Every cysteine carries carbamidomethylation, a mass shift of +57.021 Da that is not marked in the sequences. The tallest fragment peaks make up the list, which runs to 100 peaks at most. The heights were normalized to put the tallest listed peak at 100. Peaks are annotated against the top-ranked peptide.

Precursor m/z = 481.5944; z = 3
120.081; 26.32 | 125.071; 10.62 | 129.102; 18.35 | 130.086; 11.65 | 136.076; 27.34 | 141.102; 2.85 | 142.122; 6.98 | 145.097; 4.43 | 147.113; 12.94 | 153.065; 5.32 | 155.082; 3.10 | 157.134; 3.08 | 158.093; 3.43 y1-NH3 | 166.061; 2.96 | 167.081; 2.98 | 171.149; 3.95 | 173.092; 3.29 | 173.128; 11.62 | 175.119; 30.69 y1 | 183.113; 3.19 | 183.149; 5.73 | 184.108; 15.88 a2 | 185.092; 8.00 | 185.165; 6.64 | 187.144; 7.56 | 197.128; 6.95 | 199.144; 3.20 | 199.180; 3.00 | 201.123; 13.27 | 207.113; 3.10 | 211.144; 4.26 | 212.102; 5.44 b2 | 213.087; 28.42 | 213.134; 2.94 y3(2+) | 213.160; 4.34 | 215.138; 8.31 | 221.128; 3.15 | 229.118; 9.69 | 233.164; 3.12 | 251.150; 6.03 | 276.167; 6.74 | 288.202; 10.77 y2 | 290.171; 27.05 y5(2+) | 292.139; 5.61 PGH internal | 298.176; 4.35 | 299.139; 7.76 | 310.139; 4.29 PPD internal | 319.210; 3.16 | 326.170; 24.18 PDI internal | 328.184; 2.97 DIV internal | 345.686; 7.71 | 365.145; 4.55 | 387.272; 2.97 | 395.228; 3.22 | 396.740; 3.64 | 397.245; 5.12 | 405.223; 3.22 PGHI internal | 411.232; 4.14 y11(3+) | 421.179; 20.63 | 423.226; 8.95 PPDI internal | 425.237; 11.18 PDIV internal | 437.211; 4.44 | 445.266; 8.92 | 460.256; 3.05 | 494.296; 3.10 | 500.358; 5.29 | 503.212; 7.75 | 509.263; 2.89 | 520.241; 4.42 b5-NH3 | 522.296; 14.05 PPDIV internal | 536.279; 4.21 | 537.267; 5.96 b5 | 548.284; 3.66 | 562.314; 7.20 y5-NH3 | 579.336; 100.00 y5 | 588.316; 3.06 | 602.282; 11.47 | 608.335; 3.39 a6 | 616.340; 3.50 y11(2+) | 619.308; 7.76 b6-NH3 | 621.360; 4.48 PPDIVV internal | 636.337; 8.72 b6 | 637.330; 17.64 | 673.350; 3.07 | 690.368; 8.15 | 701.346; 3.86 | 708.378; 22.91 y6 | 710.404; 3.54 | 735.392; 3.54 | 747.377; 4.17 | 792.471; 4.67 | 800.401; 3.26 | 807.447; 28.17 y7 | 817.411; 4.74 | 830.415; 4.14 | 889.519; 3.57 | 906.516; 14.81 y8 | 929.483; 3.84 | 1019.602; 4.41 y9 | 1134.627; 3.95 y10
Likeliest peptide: NPPDIVVQ[+0.9840]PGHIR
Chance of being right: 99%
Modified residues: deamidation on Q8
Calculated mass: 1441.7678 Da
Intensity explained: 45%
Backbone bonds with an ion: 10 of 12
Protein: Myelin protein zero-like protein 1 (MPZL1, O95297)
Protein positions: 139-151
Organism: Homo sapiens
Neutral mass: 1441.761 Da
Order taken from the database: N1-P2, P9-G10

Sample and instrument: The sample material stems from Homo sapiens. Experimental condition: run type: fraction series; strain: HEK293; material: cells; dose: 250 µg peptide; fraction: 06. The proteins had been digested by trypsin. The fragments were produced by HCD.